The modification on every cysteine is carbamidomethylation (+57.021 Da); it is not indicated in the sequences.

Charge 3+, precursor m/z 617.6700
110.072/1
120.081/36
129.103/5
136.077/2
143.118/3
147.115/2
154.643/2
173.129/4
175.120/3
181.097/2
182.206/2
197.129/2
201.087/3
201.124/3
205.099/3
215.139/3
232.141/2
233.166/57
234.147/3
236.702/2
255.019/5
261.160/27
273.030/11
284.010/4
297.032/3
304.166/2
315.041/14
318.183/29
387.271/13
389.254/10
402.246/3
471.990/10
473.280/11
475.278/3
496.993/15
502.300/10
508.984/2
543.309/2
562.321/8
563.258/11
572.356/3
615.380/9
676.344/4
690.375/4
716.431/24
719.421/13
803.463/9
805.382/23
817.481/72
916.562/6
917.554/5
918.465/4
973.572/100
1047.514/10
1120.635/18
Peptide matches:
  YN[+0.9840]PNKIFGVTTLDIVR (moderate)
  YNPN[+0.9840]KIFGVTTLDIVR (very weak)
The peaks do not settle the modification site.
Protein: Malate dehydrogenase, mitochondrial (MDH2, P40926)
Protein positions: 161-176
Protein's organism: Homo sapiens
Precursor neutral mass: 1849.988 Da
Identified fragments (first sequence):
175.120 y1
387.271 y3
502.300 y4
615.380 y5
716.431 y6
817.481 y7
916.562 y8
973.572 y9
1120.635 y10
173.129 VT-CO internal
197.129 TL-H2O internal
201.124 VT internal
205.099 FG internal
215.139 TL internal
233.166 IF-CO internal
261.160 IF internal
304.166 FGV internal
318.183 IFG internal
389.254 KIF internal
120.081 immonium F
136.077 immonium Y

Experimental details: The sample was sourced from Homo sapiens. Fragmentation was carried out by HCD.